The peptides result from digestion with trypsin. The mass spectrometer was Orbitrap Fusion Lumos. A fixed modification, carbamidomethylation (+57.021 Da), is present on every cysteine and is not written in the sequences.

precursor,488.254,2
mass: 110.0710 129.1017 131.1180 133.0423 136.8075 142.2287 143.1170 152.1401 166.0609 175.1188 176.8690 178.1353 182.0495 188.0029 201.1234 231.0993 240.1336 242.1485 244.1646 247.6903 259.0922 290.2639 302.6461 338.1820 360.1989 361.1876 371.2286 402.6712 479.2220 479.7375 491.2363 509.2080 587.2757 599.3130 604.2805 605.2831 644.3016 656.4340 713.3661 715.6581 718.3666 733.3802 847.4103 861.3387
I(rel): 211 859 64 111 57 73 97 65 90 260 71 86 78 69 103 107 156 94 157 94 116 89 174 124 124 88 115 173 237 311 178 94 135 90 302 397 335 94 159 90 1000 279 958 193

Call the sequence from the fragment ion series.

Given a precursor m/z of 488.254 and a charge of 2+, the neutral mass equals 974.493 Da.

The y series goes from the C-terminus, and its starting value is water plus a proton (19.018):
y1 175.1188: +156.1010 = R
y3 360.1989: +185.0801 = a gap, perhaps A + N, or G + Q
y4 491.2363: +131.0374 = M
y5 605.2831: +114.0468 = N
y6 718.3666: +113.0835 = L/I
y7 847.4103: +129.0437 = E
Mass difference, last y ion to MH+: 128.09 = K

These singly charged ions give only part of the sequence: KELNM<gap 185.0801>R. I and L are not distinguished.

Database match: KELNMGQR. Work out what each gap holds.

The gap of 185.0801 is GQ, calculated 185.080.
Calculated mass 974.497 Da; observed 974.493 Da.

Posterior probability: 99%
Ions assigned:
718.37: y6
847.41: y7
605.28: y5
479.74: precursor-NH3^2+
175.12: y1
491.24: y4
240.13: b2-H2O
360.20: y3
371.23: b3